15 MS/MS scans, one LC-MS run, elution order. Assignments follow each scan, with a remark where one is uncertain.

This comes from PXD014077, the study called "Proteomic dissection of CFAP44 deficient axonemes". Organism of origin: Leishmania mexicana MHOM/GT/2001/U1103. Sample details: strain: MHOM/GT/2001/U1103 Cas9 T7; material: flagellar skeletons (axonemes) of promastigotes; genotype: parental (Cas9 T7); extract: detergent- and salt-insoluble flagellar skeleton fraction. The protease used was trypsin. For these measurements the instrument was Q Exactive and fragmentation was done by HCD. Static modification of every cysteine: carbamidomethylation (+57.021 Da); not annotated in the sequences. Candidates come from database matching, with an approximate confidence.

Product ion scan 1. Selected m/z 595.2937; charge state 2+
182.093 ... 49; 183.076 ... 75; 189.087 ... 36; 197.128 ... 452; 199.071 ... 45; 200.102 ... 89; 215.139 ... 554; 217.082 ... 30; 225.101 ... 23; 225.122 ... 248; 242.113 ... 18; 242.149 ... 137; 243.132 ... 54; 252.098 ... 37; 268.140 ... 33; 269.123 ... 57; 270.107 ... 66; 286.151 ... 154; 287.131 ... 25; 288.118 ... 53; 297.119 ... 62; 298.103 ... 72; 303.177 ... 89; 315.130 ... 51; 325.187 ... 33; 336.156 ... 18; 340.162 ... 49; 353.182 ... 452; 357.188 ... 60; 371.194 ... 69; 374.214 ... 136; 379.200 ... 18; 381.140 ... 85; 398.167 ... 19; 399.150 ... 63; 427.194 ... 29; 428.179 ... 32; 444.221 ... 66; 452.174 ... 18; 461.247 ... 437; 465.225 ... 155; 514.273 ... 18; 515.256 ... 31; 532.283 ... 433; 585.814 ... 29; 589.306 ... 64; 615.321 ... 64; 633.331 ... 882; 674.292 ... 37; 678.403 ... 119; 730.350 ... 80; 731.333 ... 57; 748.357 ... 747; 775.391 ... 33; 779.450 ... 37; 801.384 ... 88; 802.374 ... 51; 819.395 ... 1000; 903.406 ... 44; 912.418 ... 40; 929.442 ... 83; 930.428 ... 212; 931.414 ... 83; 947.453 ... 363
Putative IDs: {"ELQADTASAQR": 0.99}
Explained intensity: 80% | Order not shown by the fragments: E1-L2, Q10-R11
Assigned peaks: 189.087 internal DT-CO, 199.071 internal DT-H2O, 200.102 internal QA, 215.139 a2, 217.082 internal DT, 225.122 b2-H2O, 242.149 internal LQ, 243.132 b2, 270.107 internal ADT-H2O, 286.151 y2-NH3, 288.118 internal ADT, 303.177 y2, 315.130 internal QAD, 353.182 b3-H2O, 357.188 y3-NH3, 371.194 b3, 374.214 y3, 444.221 y4-NH3, 461.247 y4, 465.225 y9-H2O(2+), 514.273 y5-H2O, 515.256 y5-NH3, 532.283 y5, 615.321 y6-H2O, 633.331 y6, 730.350 y7-H2O, 731.333 y7-NH3, 748.357 y7, 801.384 y8-H2O, 802.374 y8-NH3, 819.395 y8, 929.442 y9-H2O, 930.428 y9-NH3, 947.453 y9

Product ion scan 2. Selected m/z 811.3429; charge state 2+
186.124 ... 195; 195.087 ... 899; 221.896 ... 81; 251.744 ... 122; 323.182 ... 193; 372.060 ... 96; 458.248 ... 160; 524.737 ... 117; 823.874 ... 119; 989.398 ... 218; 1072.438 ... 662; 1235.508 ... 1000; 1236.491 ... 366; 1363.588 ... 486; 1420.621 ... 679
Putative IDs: {"HGKYM[+15.9949]SCCLMYR": 0.90}
Explained intensity: 77% | Order not shown by the fragments: H1-G2, Y4-M5, S6-R12
Assigned peaks: 195.087 b2, 323.182 b3, 989.398 y7, 1072.438 y8-CH4SO, 1235.508 y9-CH4SO, 1363.588 y10-CH4SO, 1420.621 y11-CH4SO

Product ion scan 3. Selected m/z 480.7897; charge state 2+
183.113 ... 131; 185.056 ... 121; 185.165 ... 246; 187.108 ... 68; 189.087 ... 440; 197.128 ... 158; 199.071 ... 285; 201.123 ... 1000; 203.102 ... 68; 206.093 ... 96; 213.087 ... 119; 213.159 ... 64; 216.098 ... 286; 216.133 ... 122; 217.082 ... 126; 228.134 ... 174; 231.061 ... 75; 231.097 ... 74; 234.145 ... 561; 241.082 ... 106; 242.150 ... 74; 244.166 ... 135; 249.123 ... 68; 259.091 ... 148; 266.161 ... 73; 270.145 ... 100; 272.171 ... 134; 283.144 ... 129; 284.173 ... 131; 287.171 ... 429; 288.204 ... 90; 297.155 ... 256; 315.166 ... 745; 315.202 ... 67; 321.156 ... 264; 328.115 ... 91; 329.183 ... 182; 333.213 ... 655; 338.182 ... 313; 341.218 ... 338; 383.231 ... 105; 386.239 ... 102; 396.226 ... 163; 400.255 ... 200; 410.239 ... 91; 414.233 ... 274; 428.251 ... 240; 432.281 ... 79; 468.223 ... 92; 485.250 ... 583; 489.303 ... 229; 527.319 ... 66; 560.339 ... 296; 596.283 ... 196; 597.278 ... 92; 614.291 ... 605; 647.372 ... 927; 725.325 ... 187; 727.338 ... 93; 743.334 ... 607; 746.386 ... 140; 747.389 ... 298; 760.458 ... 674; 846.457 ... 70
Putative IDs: {"TVISAGVVSK": 0.99}
Explained intensity: 41% | Order not shown by the fragments: T1-V2, S9-K10
Assigned peaks: 183.113 b2-H2O, 201.123 b2, 216.098 internal SAG, 216.133 y2-H2O, 228.134 internal AGV, 234.145 y2, 315.166 internal SAGV, 315.202 y3-H2O, 329.183 internal ISAG, 333.213 y3, 383.231 b4-H2O, 432.281 y4, 489.303 y5, 560.339 y6, 647.372 y7, 760.458 y8

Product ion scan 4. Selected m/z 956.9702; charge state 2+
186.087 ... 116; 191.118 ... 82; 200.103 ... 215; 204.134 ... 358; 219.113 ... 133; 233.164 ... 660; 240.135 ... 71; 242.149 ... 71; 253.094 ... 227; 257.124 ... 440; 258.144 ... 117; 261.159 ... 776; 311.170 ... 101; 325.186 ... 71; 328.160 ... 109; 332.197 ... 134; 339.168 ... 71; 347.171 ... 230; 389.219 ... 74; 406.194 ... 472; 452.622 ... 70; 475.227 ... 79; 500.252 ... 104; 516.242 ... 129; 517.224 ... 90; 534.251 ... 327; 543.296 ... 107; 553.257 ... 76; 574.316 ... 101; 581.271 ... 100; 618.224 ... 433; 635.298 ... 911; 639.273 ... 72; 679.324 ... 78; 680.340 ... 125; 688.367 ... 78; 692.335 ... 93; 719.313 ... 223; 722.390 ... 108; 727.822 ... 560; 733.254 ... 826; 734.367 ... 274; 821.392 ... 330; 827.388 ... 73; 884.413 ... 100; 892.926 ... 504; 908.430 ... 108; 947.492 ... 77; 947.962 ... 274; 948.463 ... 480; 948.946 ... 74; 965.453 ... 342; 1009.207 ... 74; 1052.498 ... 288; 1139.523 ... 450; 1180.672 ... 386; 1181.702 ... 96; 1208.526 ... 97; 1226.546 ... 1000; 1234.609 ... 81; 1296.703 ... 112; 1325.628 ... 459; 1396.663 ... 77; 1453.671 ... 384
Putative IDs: {"IFAQGAVSSSGSSVTQSDGK": 0.99}
Explained intensity: 63% | Order not shown by the fragments: I1-F2, S17-D18, G19-K20
Assigned peaks: 186.087 internal QG, 191.118 internal FA-CO, 200.103 internal AQ, 204.134 y2, 219.113 internal FA, 233.164 a2, 240.135 internal AVS-H2O, 257.124 internal AQG, 258.144 internal AVS, 261.159 b2, 328.160 internal AQGA, 332.197 b3, 347.171 internal FAQ, 406.194 y4, 500.252 b5-NH3, 516.242 y5-H2O, 517.224 y5-NH3, 534.251 y5, 635.298 y6, 734.367 y7, 821.392 y8, 908.430 y9, 947.962 precursor-H2O(2+), 948.463 precursor-H2O(2+) isotope, 965.453 y10, 1139.523 y12, 1208.526 y13-H2O, 1226.546 y13, 1325.628 y14, 1396.663 y15, 1453.671 y16

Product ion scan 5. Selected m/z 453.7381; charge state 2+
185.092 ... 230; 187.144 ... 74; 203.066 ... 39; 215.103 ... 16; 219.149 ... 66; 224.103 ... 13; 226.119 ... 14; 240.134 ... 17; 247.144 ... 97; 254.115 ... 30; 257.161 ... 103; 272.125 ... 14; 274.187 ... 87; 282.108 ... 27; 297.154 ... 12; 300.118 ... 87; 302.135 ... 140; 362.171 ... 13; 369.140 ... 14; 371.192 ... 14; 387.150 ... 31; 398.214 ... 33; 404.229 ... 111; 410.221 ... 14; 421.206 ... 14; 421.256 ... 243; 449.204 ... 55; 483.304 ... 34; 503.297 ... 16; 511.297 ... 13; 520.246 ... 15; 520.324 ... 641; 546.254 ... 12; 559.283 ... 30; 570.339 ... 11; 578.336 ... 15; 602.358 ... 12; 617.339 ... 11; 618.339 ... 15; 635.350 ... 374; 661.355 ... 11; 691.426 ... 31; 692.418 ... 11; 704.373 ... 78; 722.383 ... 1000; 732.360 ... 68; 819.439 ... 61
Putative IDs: {"SPSDVFVR": 0.99}
Explained intensity: 90% | Order not shown by the fragments: none
Assigned peaks: 185.092 b2, 203.066 internal SD, 215.103 internal DV, 219.149 internal VF-CO, 247.144 internal VF, 254.115 b3-H2O, 257.161 y2-NH3, 272.125 b3, 274.187 y2, 282.108 internal PSD-H2O, 300.118 internal PSD, 302.135 internal SDV, 362.171 internal DVF, 369.140 b4-H2O, 387.150 b4, 404.229 y3-NH3, 410.221 y7(2+), 421.256 y3, 449.204 internal SDVF, 503.297 y4-NH3, 520.324 y4, 546.254 internal PSDVF, 617.339 y5-H2O, 635.350 y5, 704.373 y6-H2O, 722.383 y6, 732.360 b7, 819.439 y7

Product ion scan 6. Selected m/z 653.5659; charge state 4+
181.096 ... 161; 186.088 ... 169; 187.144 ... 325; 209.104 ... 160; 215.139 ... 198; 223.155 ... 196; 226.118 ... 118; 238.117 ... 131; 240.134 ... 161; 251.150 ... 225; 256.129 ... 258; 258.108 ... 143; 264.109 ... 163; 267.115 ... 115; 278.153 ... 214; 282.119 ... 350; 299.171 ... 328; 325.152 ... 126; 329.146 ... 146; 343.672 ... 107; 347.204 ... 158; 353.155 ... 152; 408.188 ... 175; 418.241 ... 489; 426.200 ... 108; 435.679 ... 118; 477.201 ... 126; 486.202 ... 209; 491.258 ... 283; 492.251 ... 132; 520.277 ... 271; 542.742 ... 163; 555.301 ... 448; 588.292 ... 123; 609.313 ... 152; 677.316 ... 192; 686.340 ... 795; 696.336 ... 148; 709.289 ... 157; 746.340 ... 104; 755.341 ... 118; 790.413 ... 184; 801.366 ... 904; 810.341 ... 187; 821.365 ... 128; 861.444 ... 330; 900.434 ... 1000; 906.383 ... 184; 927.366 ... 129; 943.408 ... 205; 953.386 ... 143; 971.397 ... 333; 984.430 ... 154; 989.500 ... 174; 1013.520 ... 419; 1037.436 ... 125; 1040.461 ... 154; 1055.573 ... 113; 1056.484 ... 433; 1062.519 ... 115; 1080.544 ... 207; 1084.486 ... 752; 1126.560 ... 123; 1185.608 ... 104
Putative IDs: {"SGHAMDRDTIPASSTAIVDMHATAR": 0.99}
Explained intensity: 60% | Order not shown by the fragments: S1-H3, M5-D8, P11-S14, T15-A16, T23-R25
Assigned peaks: 187.144 internal TI-CO, 209.104 internal HA, 215.139 internal TI, 238.117 internal PAS-H2O, 256.129 internal PAS, 264.109 b3-H2O, 278.153 y5(2+), 282.119 b3, 343.672 y6(2+), 347.204 y3, 353.155 b4, 418.241 y4, 435.679 b8(2+), 477.201 b9-H2O(2+), 486.202 b9(2+), 542.742 b10(2+), 555.301 y5, 686.340 y6, 755.341 b15-H2O(2+), 801.366 y7, 900.434 y8, 943.408 a9, 953.386 b9-H2O, 971.397 b9, 1013.520 y9, 1056.484 a10, 1084.486 b10, 1185.608 y11

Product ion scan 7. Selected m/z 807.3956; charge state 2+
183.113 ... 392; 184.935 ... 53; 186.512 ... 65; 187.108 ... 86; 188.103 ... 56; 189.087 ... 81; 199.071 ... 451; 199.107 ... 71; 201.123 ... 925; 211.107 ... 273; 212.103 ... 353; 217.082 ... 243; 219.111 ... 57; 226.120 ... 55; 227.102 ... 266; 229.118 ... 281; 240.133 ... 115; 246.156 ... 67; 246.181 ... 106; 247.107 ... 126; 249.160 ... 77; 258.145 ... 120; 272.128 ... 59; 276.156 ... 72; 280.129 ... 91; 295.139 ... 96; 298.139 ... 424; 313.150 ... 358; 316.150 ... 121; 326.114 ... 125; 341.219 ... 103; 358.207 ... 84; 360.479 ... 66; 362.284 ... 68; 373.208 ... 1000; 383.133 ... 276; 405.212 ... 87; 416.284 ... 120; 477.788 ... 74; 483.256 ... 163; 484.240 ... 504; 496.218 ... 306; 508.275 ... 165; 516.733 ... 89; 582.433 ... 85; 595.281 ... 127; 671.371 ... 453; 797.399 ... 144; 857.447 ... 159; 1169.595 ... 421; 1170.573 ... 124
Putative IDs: {"EVSEPNTWAVQPEK": 0.99}
Explained intensity: 68% | Order not shown by the fragments: E1-V2, P5-T7, A9-Q11, E13-K14
Assigned peaks: 187.108 internal VS, 189.087 internal SE-CO, 199.071 internal SE-H2O, 199.107 internal EP-CO, 201.123 a2, 211.107 b2-H2O, 212.103 internal PN, 217.082 internal SE, 226.120 internal QP, 227.102 internal EP, 229.118 b2, 258.145 y2-H2O, 276.156 y2, 295.139 internal PNT-H2O, 298.139 b3-H2O, 313.150 internal PNT, 316.150 b3, 373.208 y3, 483.256 y4-H2O, 484.240 y4-NH3, 671.371 y6, 857.447 y7, 1169.595 y10

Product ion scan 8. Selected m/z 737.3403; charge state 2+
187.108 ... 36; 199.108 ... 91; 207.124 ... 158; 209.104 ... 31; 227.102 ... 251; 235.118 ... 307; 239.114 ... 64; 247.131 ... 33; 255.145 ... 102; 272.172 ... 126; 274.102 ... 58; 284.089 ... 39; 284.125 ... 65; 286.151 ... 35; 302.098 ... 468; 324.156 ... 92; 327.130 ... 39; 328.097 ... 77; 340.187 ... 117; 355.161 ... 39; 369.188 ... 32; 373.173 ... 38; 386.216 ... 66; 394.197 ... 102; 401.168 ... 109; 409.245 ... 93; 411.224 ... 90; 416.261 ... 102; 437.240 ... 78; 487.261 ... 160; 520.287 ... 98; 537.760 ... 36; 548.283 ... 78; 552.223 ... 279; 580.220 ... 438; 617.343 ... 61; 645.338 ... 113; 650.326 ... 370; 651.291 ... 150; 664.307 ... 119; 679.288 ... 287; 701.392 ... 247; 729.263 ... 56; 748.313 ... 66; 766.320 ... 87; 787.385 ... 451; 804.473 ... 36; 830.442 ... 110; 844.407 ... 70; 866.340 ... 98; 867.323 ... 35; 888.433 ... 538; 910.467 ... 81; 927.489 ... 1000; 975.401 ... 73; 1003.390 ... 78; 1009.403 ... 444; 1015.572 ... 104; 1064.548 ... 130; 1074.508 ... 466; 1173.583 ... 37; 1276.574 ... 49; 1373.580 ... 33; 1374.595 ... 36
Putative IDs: {"NGEVWTHYTNPR": 0.90}
Explained intensity: 27% | Order not shown by the fragments: N1-E3, P11-R12
Assigned peaks: 255.145 y2-NH3, 272.172 y2, 284.089 b3-NH3, 369.188 y3-NH3, 386.216 y3, 394.197 y6(2+), 487.261 y4, 537.760 y8(2+), 650.326 y5, 787.385 y6, 888.433 y7, 1074.508 y8, 1173.583 y9

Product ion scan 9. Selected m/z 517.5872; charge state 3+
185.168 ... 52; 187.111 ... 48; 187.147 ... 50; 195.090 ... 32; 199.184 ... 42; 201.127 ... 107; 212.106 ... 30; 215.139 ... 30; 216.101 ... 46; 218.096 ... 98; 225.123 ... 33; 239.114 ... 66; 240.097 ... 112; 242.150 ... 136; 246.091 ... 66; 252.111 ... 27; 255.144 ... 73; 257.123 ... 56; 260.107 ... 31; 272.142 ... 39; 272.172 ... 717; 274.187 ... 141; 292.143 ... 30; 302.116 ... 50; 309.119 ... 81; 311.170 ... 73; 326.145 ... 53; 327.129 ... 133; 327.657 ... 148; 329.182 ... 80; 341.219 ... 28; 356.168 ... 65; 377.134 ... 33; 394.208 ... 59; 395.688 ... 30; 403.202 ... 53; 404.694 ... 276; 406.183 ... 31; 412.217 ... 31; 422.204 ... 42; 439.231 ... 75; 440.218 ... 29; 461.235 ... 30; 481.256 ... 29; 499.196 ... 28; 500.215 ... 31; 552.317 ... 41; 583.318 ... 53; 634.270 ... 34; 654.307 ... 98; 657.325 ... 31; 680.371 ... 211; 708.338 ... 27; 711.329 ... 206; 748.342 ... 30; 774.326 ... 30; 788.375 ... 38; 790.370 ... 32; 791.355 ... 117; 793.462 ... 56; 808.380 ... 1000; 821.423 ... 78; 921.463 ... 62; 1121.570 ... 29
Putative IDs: {"[+42.0106]-MQQSLIPGHNNNR": 0.99}
Explained intensity: 42% | Order not shown by the fragments: M1-Q2, S4-L5, H9-N10, N11-R13
Assigned peaks: 292.143 internal PGH, 302.116 b2, 311.170 internal QSL-H2O, 327.657 y5(2+), 329.182 internal QSL, 356.168 y6(2+), 403.202 y3, 404.694 y7(2+), 406.183 internal PGHN, 461.235 y8(2+), 499.196 b4-H2O, 634.270 internal PGHNNN, 654.307 y5, 711.329 y6, 791.355 y7-NH3, 808.380 y7, 921.463 y8, 1121.570 y10

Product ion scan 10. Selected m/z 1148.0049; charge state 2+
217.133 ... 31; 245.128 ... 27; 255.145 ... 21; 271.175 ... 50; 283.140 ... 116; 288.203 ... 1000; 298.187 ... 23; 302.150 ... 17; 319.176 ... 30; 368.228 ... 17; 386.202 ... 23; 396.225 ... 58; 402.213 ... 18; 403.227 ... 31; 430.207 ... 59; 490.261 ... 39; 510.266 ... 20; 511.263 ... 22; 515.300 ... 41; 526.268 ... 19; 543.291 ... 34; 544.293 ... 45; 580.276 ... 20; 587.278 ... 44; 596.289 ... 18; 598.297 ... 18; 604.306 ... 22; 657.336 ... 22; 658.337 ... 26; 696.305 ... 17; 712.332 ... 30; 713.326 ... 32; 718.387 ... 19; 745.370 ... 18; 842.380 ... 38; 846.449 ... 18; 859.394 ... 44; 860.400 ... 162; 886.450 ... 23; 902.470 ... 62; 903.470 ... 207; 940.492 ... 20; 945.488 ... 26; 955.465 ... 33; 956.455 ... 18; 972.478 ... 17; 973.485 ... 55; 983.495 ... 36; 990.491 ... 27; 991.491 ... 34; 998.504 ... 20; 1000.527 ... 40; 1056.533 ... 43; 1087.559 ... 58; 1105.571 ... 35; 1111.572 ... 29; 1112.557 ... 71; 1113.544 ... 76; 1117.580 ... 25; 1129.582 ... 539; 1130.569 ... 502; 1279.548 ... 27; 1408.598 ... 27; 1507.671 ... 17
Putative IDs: {"ATPM[+15.9949]GWQVECSTAPAEEATSR": 0.60}
Assigned peaks: 245.128 y2-NH3, 860.400 y8, 1279.548 y12, 1408.598 y13, 1507.671 y14

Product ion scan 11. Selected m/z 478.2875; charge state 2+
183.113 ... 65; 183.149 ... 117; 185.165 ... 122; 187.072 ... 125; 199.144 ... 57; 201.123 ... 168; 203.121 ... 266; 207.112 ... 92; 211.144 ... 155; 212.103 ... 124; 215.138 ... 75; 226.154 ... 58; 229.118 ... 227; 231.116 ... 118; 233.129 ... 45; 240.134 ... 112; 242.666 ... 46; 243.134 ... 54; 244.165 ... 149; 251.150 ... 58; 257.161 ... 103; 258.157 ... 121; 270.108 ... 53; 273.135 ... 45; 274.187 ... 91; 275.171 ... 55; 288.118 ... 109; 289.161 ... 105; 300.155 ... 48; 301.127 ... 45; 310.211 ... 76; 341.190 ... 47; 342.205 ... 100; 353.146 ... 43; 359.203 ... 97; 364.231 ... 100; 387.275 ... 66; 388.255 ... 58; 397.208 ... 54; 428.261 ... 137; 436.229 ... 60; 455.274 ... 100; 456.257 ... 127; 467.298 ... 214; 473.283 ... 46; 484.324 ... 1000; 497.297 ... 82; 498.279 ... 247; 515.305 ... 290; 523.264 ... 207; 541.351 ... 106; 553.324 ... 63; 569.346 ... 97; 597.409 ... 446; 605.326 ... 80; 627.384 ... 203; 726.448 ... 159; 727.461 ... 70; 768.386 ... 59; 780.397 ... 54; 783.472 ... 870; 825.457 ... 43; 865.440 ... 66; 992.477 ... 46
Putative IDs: {"ATGELPLVR": 0.90}
Explained intensity: 41% | Order not shown by the fragments: A1-T2, V8-R9
Assigned peaks: 212.103 b3-H2O, 242.666 y4(2+), 257.161 y2-NH3, 270.108 internal TGE-H2O, 274.187 y2, 288.118 internal TGE, 300.155 internal GEL, 310.211 internal PLV, 387.275 y3, 397.208 internal GELP, 467.298 y4-NH3, 484.324 y4, 597.409 y5, 726.448 y6, 783.472 y7

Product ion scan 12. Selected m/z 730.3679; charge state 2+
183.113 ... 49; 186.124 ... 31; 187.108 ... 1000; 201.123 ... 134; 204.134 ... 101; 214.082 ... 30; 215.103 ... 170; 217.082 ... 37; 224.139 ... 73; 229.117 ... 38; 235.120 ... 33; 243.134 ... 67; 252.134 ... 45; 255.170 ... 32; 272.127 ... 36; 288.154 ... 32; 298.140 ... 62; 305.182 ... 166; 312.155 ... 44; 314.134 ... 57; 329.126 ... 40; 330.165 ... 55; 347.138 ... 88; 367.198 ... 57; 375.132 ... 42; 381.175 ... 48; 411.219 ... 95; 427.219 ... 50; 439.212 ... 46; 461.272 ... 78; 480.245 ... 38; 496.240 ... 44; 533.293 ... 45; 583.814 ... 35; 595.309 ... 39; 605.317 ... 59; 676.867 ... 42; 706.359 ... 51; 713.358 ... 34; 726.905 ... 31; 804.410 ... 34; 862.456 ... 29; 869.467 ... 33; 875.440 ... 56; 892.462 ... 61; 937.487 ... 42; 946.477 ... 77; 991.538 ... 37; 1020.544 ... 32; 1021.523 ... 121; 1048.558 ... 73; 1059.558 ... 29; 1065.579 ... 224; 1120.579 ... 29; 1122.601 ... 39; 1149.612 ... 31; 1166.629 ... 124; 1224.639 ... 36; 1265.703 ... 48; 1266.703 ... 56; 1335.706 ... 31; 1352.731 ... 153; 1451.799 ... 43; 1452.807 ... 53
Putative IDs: {"MGLHPSEIVEGYK": 0.90}
Explained intensity: 11% | Order not shown by the fragments: M1-H4, P5-S6, E7-I8, G11-K13
Assigned peaks: 312.155 b6(2+), 367.198 y3, 411.219 a4, 439.212 b4, 496.240 y4, 595.309 y5, 946.477 b9-H2O, 1021.523 y9

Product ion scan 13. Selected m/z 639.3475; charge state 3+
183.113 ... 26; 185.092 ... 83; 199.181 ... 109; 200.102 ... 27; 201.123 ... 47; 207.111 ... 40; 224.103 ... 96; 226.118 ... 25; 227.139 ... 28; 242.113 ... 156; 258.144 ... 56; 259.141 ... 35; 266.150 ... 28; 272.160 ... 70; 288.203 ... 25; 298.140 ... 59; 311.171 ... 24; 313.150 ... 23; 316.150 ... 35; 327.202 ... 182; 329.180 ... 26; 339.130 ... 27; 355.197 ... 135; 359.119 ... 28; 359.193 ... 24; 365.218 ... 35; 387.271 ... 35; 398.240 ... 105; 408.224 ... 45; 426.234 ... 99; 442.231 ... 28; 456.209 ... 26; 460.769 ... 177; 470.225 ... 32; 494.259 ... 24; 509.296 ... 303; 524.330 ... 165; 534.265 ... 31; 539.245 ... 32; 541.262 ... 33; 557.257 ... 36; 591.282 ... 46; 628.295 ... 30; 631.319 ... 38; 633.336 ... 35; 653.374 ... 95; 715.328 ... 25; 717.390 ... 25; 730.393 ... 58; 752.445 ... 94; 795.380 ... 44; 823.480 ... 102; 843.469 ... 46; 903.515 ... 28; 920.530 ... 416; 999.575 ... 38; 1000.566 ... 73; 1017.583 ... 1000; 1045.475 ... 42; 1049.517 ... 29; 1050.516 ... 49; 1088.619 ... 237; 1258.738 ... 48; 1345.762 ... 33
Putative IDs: {"SAISDPSGLAPPAVEHVIR": 0.98}
Explained intensity: 76% | Order not shown by the fragments: S1-I3, D5-P6, I18-R19
Assigned peaks: 183.113 internal IS-H2O, 185.092 internal PS, 201.123 internal IS, 224.103 internal PSG-H2O, 242.113 internal PSG, 258.144 internal SGL, 266.150 internal APP, 272.160 b3, 288.203 y2, 298.140 internal ISD-H2O, 316.150 internal ISD, 329.180 internal SGLA, 355.197 internal PSGL, 359.193 b4, 365.218 internal PPAV, 387.271 y3, 426.234 internal PSGLA, 456.209 b5-H2O, 460.769 y8(2+), 494.259 internal PPAVE, 509.296 y9(2+), 524.330 y4, 534.265 internal PAVEH, 631.319 internal PPAVEH, 633.336 precursor-H2O(3+), 653.374 y5, 715.328 b8, 752.445 y6, 823.480 y7, 920.530 y8, 999.575 y9-H2O, 1000.566 y9-NH3, 1017.583 y9, 1088.619 y10, 1258.738 y12, 1345.762 y13

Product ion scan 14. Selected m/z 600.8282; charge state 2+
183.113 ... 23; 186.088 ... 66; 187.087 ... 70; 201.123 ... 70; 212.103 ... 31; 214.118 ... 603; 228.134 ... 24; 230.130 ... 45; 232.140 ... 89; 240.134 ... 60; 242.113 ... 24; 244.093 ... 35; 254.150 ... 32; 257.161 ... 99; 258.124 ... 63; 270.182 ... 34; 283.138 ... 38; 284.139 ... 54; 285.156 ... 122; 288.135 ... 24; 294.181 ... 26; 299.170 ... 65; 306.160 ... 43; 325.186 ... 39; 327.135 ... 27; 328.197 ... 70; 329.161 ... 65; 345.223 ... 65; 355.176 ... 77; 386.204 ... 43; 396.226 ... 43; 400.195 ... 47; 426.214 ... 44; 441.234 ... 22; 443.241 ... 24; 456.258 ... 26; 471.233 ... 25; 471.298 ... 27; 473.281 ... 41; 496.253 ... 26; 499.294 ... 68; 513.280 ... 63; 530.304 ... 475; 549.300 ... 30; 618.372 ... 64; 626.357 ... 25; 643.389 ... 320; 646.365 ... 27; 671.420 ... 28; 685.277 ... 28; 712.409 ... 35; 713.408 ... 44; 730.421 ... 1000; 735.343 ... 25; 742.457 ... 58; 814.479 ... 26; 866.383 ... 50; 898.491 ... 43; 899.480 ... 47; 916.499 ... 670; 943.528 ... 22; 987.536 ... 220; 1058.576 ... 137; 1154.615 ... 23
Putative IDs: {"AAAAWSLGQLGR": 0.99}
Explained intensity: 78% | Order not shown by the fragments: G11-R12
Assigned peaks: 183.113 internal SL-H2O, 186.088 internal GQ, 201.123 internal SL, 214.118 b3, 230.130 internal AW-CO, 232.140 y2, 257.161 a4, 258.124 internal AW, 285.156 b4, 299.170 internal LGQ, 328.197 y3-NH3, 329.161 internal AAW, 345.223 y3, 386.204 internal SLGQ, 400.195 internal AAAW, 443.241 a5, 456.258 y4-NH3, 471.233 b5, 473.281 y4, 513.280 y5-NH3, 530.304 y5, 626.357 y6-NH3, 643.389 y6, 712.409 y7-H2O, 730.421 y7, 898.491 y8-H2O, 899.480 y8-NH3, 916.499 y8, 987.536 y9, 1058.576 y10

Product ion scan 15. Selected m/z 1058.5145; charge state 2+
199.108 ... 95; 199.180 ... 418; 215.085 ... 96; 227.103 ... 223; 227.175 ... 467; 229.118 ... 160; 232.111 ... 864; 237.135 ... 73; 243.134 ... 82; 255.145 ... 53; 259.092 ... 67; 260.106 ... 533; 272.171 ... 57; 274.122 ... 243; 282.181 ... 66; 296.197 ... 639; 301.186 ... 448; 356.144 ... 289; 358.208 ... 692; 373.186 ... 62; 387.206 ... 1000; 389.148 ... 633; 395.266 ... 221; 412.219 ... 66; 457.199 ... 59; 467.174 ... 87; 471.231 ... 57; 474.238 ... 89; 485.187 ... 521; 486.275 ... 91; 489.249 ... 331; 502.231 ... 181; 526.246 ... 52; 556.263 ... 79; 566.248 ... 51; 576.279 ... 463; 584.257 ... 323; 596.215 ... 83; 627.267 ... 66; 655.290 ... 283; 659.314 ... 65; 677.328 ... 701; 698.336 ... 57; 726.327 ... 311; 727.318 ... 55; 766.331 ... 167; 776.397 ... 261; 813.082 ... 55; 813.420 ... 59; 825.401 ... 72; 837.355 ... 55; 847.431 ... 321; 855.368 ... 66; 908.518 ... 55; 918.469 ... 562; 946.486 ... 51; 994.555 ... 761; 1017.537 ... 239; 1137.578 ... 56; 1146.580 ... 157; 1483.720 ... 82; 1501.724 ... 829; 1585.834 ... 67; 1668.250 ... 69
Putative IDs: {"LLCVEPEEEVAAVTSMGPGK": 0.99}
Explained intensity: 74% | Order not shown by the fragments: P6-E8, P18-K20
Assigned peaks: 199.108 internal EP-CO, 199.180 a2, 227.103 internal EP, 227.175 b2, 229.118 internal VE, 232.111 internal CV-CO, 259.092 internal EE, 260.106 internal CV, 274.122 internal LC, 301.186 y3, 356.144 internal EPE, 358.208 y4, 387.206 b3, 389.148 internal CVE, 485.187 internal EPEE, 486.275 b4, 489.249 y5, 502.231 internal LCVE, 576.279 y6, 584.257 internal PEEEV, 655.290 internal PEEEVA, 659.314 y7-H2O, 677.328 y7, 776.397 y8, 847.431 y9, 918.469 y10, 1017.537 y11, 1146.580 y12, 1483.720 y15-H2O, 1501.724 y15